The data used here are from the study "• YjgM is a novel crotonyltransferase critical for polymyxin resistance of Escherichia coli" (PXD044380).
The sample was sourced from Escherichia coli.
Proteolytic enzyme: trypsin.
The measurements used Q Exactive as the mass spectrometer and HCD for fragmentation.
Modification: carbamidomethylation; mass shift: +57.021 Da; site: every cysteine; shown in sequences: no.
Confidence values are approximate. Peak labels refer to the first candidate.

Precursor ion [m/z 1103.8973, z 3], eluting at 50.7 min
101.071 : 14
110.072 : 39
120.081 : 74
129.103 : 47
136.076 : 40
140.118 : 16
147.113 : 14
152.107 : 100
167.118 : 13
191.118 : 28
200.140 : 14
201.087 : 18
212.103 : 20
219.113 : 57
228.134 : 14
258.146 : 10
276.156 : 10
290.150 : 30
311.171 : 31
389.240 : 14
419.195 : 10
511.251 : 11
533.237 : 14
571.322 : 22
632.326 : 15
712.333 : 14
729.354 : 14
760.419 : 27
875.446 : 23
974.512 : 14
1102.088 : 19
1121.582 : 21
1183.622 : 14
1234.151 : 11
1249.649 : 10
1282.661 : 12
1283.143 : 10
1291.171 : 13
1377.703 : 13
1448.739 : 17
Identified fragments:
ion	m/z
y1 +K	147.113
y2 +E	276.156
y3 +L	389.240
y5 +NE	632.326
y6 +K	760.419
y7 +D	875.446
y8 +V	974.512
y9 +F	1121.582
y10 +Q	1249.649
y11 +Q	1377.703
y12 +A	1448.739
y20++	1102.088
y21++ +Y	1183.622
y22++ +T	1234.151
y23++ +N	1291.171
b2 +FA	219.113
b3 +A	290.150
b4 +E	419.195
b5 +N	533.237
b6 +K[Crotonyl]	729.354
y1-H2O	129.103
y2-H2O	258.146
y23-NH3++	1282.661
b6-NH3	712.333
a2	191.118
internal AE	201.087
internal NK[Crotonyl]	311.171
internal AENK[Crotonyl]	511.251
imm Q	101.071
imm F	120.081
imm Y	136.076
Proposed peptide: FAAENK[Crotonyl]NTYGALASLELAQQFVDKNELEK (0.99)
Modified residues: crotonylation on K6 | Formula: C148H229N37O49 | Monoisotopic mass: 3308.6565 Da | Precursor error: +4.1 ppm | Cleavages seen: 19 of 28 | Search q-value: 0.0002 | Measured neutral mass: 3308.670 Da | Order not shown by the fragments: F1-A2, G10-L17, N25-E26